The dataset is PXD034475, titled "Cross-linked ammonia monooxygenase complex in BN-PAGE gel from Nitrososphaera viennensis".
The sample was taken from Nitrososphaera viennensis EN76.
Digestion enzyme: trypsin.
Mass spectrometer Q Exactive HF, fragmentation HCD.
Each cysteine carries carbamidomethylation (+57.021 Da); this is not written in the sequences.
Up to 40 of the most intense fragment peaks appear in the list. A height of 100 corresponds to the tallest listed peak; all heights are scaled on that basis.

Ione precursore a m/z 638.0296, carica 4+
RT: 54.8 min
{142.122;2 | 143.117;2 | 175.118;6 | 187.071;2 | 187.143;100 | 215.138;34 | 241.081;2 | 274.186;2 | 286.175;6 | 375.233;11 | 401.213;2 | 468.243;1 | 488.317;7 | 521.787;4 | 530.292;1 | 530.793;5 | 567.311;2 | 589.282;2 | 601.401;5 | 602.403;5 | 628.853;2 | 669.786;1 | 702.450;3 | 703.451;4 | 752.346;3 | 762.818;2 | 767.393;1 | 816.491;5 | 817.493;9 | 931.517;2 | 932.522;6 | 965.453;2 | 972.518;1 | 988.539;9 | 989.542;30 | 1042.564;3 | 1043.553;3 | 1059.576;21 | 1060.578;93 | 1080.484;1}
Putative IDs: {"APAEVVAEEEGEEEDGGVYYNHR": "very likely, 90%"}
Mods: none; Elemental formula: C108H157N29O43; Theoretical neutral mass: 2548.0990 Da; Precursor mass error: -3.8 ppm; Bond coverage: 10 of 22; Taxon: Nitrososphaera viennensis; Precursor neutral mass: 2548.089 Da; Order not fixed by the main ion series: A1-V5, A7-E8, G11-E12, G16-V18, Y20-H22
Fragment matches:
- y1, 175.118
- b5, 468.243
- b6, 567.311
- y4, 589.282
- y11²⁺, 669.786
- y5, 752.346
- y13²⁺, 762.818
- b8, 767.393
- y8, 965.453
- y9, 1080.484